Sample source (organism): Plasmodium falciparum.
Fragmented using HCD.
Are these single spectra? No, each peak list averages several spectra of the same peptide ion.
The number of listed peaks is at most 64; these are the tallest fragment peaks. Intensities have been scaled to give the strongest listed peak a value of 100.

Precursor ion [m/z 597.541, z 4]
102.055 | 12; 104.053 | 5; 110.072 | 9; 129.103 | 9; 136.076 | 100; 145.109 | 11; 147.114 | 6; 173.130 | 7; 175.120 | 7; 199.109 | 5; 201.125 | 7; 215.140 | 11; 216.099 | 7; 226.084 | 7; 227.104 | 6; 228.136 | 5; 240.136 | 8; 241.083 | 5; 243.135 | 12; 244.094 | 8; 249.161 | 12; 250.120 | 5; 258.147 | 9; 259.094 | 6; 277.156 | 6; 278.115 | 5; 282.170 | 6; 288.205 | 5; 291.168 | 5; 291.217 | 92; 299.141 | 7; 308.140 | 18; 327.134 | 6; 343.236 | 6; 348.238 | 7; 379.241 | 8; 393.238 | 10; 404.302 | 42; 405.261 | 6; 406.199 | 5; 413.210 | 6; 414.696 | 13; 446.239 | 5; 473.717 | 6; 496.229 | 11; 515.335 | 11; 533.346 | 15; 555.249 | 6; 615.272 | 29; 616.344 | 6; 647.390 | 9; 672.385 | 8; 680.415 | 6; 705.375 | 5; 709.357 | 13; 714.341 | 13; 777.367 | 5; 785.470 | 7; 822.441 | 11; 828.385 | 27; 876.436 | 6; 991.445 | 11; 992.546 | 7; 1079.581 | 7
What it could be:
  [iTRAQ4plex]-HMSDVNYYLEENTNEIK[iTRAQ4plex] | 0.99
Modifications: an iTRAQ 4-plex tag on the N-terminus and an iTRAQ 4-plex tag on K17; Formula: C98[13C]6H159N25[15N]2O35S; Calculated monoisotopic mass: 2386.1355 Da; Explained intensity: 72%; Backbone bonds with an ion: 10 of 16; Order taken from the database: S3-D4, Y8-T13
Peak annotations: Imm-E 102.055; Imm-M 104.053; Imm-H 110.072; Imm-Y 136.076; intact tag 145.109; internal-LE-CO 215.140; internal-NT 216.099; internal-EN-H2O 226.084; internal-EE-H2O 241.083; internal-LE 243.135; internal-EN 244.094; internal-YL-CO 249.161; internal-NY-CO 250.120; internal-EE 259.094; internal-YL 277.156; internal-NY 278.115; b1 282.170; y1 291.217; internal-YY-CO 299.141; b4^2 308.140; internal-YY 327.134; y2 404.302; internal-YLE 406.199; b2 413.210; b6^2 414.696; b7^2 496.229; y3-H2O 515.335; y3 533.346; b4 615.272; y4 647.390; b5 714.341; b6 828.385; b7 991.445